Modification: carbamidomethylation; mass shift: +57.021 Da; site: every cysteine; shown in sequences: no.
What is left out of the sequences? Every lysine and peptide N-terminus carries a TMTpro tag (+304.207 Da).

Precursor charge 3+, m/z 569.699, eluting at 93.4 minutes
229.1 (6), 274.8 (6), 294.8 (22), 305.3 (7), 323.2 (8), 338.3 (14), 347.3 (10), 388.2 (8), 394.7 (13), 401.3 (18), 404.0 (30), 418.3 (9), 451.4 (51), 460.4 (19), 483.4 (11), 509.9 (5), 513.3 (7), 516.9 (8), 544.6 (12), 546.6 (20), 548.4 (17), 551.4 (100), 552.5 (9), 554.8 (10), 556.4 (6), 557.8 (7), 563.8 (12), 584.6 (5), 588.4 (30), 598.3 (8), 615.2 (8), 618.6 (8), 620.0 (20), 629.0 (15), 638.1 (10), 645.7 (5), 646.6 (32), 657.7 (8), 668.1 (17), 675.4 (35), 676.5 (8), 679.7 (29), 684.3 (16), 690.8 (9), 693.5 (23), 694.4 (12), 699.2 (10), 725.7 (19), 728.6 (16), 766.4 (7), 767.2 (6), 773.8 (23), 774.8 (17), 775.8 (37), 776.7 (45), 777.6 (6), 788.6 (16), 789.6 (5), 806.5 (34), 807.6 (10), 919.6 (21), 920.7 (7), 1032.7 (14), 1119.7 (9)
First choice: IFQLLLSHK (confident, 99%)
Elemental formula: C69[13C]14H137N15[15N]4O18
Calculated monoisotopic mass: 1706.0740 Da
Intensity explained: 50%
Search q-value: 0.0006
From protein: Retinal-specific phospholipid-transporting ATPase ABCA4 (ABCA4, P78363)
Protein positions: 2218-2226
Protein's organism: Homo sapiens
Neutral mass: 1706.075 Da
Residues the ladder does not order: F2-Q3
Fragment matches:
  294.8 y2^2
  394.7 y4^2 or b4-H2O^2
  404.0 b4^2
  418.3 b1
  451.4 y1
  460.4 b5^2
  516.9 b6^2
  551.4 b7-H2O^2
  563.8 prec-H2O^3
  588.4 y2
  620.0 b8-H2O^2
  629.0 b8^2
  645.7 y8^2
  675.4 y3
  693.5 b3
  694.4 b3 M+1
  788.6 y4
  789.6 y4 M+1
  806.5 b4
  807.6 b4 M+1
  919.6 b5
  920.7 b5 M+1
  1032.7 b6
  1119.7 b7

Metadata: Organism of origin: Homo sapiens. Sample details: material: retina (macular punch inferior to fovea); mixed in multiplex: post-mortem interval 12 h and 18 h, 7 donors; fraction: high pH fraction 50% acetonitrile. Proteins were cut into peptides with trypsin. Note that the data were acquired on Orbitrap Eclipse with CID fragmentation. Low-resolution MS/MS; allow 0.5 m/z on fragment masses.